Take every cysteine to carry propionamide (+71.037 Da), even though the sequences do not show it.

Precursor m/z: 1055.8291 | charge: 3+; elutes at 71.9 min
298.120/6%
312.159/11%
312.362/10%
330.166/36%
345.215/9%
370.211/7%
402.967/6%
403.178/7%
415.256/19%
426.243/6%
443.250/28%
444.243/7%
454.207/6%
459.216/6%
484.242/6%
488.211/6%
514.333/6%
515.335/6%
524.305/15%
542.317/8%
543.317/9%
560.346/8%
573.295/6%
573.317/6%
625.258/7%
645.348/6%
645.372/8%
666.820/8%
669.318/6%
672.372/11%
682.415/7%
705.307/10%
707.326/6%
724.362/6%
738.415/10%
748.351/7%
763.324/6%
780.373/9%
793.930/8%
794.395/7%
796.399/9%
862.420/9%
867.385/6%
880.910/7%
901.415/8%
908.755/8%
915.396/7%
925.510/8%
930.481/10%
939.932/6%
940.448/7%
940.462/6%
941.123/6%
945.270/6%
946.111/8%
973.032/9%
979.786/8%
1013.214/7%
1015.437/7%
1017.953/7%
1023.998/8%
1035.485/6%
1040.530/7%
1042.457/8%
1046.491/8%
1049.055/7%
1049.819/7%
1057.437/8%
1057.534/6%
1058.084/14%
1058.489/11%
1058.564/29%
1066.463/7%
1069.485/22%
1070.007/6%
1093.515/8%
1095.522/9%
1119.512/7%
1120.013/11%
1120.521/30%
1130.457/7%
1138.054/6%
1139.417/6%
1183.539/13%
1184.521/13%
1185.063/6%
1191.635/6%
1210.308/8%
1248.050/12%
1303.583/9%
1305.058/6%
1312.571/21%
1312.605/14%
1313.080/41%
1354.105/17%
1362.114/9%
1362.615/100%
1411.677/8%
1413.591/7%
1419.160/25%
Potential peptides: {"ETVIVEEQTEETQVTEEVTEEEEKEAK": "90%"}
Chemical formula: C131H213N31O59
Intensity explained: 26%
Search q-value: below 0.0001
From protein: Neurofilament heavy polypeptide (NEFH, P12036)
Explained peaks: 312.16 b3-H2O, 330.17 b3, 415.26 a4, 443.25 b4, 524.31 b5-H2O, 542.32 b5, 862.42 y7, 880.91 y15-NH3++, 939.93 y16++, 946.11 y24+++, 1049.82 p-H2O+++, 1119.51 y19++, 1120.01 y19++ isotope, 1183.54 y20++, 1248.05 y21++, 1303.58 y11-NH3, 1312.57 y22++, 1313.08 y22++ isotope, 1362.11 y23++

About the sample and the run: The sample analysed here came from Homo sapiens. Sample conditions: material: cerebral cortex; clinical group: Alzheimer disease; extract: sarkosyl-insoluble fraction. enzyme=trypsin. Acquired on timsTOF Pro.